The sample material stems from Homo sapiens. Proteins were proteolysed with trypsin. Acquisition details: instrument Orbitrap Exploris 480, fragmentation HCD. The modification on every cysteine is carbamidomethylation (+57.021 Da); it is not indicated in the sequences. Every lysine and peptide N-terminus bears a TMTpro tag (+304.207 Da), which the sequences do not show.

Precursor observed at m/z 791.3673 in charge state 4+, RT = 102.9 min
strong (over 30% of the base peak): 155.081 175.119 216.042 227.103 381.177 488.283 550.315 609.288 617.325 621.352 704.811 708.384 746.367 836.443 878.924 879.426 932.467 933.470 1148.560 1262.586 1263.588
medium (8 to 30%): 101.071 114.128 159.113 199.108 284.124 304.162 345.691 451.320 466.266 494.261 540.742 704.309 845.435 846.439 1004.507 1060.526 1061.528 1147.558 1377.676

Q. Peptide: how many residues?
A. 27 amino acid residues.

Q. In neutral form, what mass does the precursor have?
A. 3161.440 Da; that is (m/z − 1.00728) times 4.

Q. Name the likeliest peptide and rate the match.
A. GSTASQY(ph)DNVPGPELDSGASVEEALER (confidence 99%)

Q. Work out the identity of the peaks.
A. 621.352 b4 | 746.367 y6 | 216.042 imm Y(ph) | 381.177 int PGPE | 175.119 y1 | 932.467 y8 | 708.384 b5 | 227.103 int PE | 1263.588 y12 iso1 | 617.325 y5 | 609.288 int PGPELD | 550.315 b3 | 155.081 int PG | 836.443 b6 | 488.283 y4 | 1262.586 y12 | 1061.528 y10 iso1 | 284.124 int GPE | 1147.558 y11 | 1060.526 y10 | 101.071 imm Q | 845.435 y7 | 199.108 int PE-CO | 494.261 int PGPEL | 304.162 y2

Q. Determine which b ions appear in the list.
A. b3, b4, b5 and b6.

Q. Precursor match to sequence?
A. theoretical_mz=791.3663; error=+1.2 ppm.